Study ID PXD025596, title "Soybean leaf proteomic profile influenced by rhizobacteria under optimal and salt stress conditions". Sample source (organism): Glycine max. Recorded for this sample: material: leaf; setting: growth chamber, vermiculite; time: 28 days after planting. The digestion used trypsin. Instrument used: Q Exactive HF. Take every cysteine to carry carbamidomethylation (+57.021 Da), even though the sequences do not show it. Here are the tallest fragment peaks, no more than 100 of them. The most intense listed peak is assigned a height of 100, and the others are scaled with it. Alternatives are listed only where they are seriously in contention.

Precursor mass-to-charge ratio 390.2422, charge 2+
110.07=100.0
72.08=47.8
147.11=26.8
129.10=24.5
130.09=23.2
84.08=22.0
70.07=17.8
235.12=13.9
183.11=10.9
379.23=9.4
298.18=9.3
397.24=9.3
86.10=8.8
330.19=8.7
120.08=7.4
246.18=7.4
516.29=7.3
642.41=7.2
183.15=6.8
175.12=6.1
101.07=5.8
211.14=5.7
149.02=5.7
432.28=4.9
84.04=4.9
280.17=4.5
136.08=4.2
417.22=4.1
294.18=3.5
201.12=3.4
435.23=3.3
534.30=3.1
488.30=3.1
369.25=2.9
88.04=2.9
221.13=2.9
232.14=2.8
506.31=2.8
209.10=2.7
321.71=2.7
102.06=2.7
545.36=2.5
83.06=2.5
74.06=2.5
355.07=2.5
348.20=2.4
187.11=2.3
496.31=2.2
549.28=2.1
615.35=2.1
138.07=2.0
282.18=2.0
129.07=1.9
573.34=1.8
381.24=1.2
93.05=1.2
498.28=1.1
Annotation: imm P 70.07; imm V 72.08; imm K-17 84.08; imm L/I 86.10; imm H 110.07; y1-18 129.10; y1-17 130.09; y1 147.11; internal LS-18 183.11; internal PL-28 183.15; internal SV 187.11; internal LS 201.12; internal PL 211.14; b2 235.12; y2 246.18; internal PLS-18 280.17; internal PLS 298.18; y6^2+ 321.71; b3-18 330.19; b3 348.20; precursor-18^2+ 381.24; internal PLSV 397.24; b4-18 417.22; y4 432.28; b4 435.23; internal PLSVV 496.31; a5 506.31; b5-18 516.29; b5 534.30; y5 545.36; b6-18 615.35; y6 642.41
Sequence: HPLSVVK
Estimated confidence: high
Elemental formula: C36H62N10O9 | Calculated mass: 778.4701 Da | Mass error: -0.4 ppm | Intensity explained: 82% | Bond coverage: 6 of 6 | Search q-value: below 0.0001 | Order not fixed by the main ion series: none